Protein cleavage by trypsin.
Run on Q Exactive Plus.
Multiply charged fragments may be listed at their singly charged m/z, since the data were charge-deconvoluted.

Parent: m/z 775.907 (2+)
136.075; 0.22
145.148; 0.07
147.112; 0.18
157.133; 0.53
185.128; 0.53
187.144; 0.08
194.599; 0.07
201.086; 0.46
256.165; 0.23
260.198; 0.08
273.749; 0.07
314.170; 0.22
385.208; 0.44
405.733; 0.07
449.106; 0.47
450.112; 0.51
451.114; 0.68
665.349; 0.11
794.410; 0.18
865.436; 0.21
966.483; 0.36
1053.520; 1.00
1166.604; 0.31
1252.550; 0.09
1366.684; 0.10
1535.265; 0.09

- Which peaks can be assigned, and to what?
  y(1)+ 147.112; y(2)+ 260.198; y(6)+ 794.410; y(7)+ 865.436; y(8)+ 966.483; y(9)+ 1053.520; y(10)+ 1166.604; y(12)+ 1366.684; b(2)+ 185.128; b(3)+ 256.165; b(4)+ 385.208; a(2)+ 157.133; AE internal 201.086; IAE internal 314.170; imm. Y 136.075

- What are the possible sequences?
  {"AIAELSTAEQNYLK": 0.99}

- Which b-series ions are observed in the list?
  b2, b3 and b4.

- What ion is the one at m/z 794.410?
  That's y(6)+ at m/z 794.410, in other words the last 6 residues (EQNYLK), charge 1+.

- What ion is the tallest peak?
  The m/z 1053.520 peak is y(9)+, meaning the last 9 residues (STAEQNYLK), charge 1+.